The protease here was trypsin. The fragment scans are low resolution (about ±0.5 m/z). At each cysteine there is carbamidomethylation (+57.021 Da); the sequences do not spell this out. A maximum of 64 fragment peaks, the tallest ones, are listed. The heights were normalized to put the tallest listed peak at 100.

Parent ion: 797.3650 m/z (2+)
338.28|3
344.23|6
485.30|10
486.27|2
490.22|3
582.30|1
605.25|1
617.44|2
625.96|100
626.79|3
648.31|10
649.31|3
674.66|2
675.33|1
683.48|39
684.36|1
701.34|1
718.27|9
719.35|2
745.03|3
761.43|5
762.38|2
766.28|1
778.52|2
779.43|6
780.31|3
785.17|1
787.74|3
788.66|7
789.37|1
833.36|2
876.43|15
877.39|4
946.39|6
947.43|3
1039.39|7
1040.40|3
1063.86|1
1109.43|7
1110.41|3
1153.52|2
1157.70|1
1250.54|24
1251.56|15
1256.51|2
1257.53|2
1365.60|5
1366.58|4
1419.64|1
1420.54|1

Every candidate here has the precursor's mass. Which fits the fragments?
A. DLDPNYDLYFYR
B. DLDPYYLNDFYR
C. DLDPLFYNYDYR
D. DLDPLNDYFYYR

Answer: A

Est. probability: 99%
Assigned peaks: 338.28 (y2 +YR); 485.30 (y3 +F); 648.31 (y4 +Y); 761.43 (y5 +L); 876.43 (y6 +D); 1039.39 (y7 +Y); 1250.54 (y9 +PN); 625.96 (y9 2+); 1365.60 (y10 +D); 683.48 (y10 2+); 344.23 (b3 +DLD); 718.27 (b6 +PNY); 833.36 (b7 +D); 946.39 (b8 +L); 1109.43 (b9 +Y); 1256.51 (b10 +F); 1419.64 (b11 +Y); 486.27 (y3 iso1); 649.31 (y4 iso1); 719.35 (b6 iso1); 762.38 (y5 iso1); 877.39 (y6 iso1); 947.43 (b8 iso1); 1040.40 (y7 iso1); 1110.41 (b9 iso1); 1251.56 (y9 iso1); 1257.53 (b10 iso1); 1366.58 (y10 iso1); 1420.54 (b11 iso1)